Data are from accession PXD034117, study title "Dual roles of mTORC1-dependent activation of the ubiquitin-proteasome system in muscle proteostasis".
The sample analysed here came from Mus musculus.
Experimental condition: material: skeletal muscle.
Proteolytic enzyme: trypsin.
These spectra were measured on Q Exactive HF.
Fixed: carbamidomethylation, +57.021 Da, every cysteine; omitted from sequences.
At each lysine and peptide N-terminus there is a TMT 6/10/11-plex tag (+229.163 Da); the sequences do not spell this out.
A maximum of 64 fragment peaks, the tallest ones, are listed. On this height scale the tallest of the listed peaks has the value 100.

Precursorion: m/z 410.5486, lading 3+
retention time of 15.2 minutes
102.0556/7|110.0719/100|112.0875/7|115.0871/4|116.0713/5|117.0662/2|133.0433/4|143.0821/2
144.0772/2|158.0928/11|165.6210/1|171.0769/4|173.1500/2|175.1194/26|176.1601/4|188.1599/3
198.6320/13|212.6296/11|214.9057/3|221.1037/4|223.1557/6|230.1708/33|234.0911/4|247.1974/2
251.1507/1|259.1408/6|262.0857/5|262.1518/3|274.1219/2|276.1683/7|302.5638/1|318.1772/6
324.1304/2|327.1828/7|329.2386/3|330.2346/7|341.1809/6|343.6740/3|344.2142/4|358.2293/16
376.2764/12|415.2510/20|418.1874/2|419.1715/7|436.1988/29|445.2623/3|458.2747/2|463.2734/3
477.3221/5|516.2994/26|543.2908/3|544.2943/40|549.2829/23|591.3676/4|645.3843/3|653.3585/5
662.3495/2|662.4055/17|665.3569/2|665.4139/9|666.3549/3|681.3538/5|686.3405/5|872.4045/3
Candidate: QGEHICTR 99%
Explained intensity: 73%
Backbone bonds with an ion: 7 of 7
From protein: Actin-binding LIM protein 2 (Ablim2, Q8BL65)
Taxon: Mus musculus
Neutral mass: 1228.624 Da
Order not fixed by the main ion series: none
Peak identities: 110.0719 is Imm-H, 544.2943 is b3, 230.1708 is cleaved tag, 436.1988 is y3, 516.2994 is a3, 175.1194 is y1, 549.2829 is y4, 415.2510 is b2, 358.2293 is b1, 158.0928 is y1-NH3, 102.0556 is Imm-E, 112.0875 is Imm-R-NH3, 276.1683 is y2, 419.1715 is y3-NH3, 330.2346 is a1, 341.1809 is b4^2+, 223.1557 is int(HI-CO), 259.1408 is y2-NH3, 686.3405 is y5, 681.3538 is b4, 653.3585 is a4, 262.0857 is int(CT), 133.0433 is Imm-C(cam), 234.0911 is int(CT-CO), 343.6740 is y5^2+, 872.4045 is y7, 418.1874 is y3-H2O, 324.1304 is int(GEH), 274.1219 is int(IC), 251.1507 is int(HI)